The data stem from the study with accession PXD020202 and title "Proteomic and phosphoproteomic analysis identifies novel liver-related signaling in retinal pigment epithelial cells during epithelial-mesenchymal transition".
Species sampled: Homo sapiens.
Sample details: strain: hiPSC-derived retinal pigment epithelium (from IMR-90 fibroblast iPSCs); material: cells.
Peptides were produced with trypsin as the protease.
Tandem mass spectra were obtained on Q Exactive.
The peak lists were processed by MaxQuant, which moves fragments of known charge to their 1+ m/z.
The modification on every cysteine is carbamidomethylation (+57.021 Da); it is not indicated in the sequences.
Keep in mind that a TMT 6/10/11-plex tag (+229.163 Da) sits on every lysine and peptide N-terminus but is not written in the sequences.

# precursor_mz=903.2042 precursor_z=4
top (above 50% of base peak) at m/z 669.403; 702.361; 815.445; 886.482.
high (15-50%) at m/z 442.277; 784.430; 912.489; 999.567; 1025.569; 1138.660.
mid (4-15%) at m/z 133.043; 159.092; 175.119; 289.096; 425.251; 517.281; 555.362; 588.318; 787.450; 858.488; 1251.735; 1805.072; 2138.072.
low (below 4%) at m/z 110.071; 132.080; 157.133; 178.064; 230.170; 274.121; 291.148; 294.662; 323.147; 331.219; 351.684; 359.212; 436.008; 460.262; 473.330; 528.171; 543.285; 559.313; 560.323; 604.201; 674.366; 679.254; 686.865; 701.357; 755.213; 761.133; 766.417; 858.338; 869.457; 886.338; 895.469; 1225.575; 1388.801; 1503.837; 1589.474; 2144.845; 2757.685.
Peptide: ETGANLAICQWGFDDEANHLLLQN[Deamidated]NLPAVR
Conf.: probable, 95%
Alternative assignments: nothing close
Chemical formula: C155[13C]4H246N43[15N]O50S
Precursor mass error: -0.2 ppm
Cleavages seen: 19 of 29
Protein: T-complex protein 1 subunit epsilon (CCT5, P48643)
Position in protein: 294-323
Organism: Homo sapiens
Ion assignments: 175.12 y1 | 442.28 y4 | 555.36 y5 | 669.40 y6 | 784.43 y7 | 912.49 y8 | 1025.57 y9 | 1138.66 y10 | 1251.74 y11 | 1388.80 y12 | 787.45 y14^2+ | 359.21 b1 | 460.26 b2 | 517.28 b3 | 588.32 b4 | 702.36 b5 | 815.45 b6 | 886.48 b7 | 999.57 b8 | 425.25 y4-NH3 | 895.47 y8-NH3 | 869.46 b7-NH3 | 331.22 a1 | 560.32 a4 | 674.37 a5 | 858.49 a7 | 274.12 int IC | 289.10 int CQ | 323.15 int ANH | 110.07 immonium H | 133.04 immonium C(cam) | 159.09 immonium W | 230.17 whole tag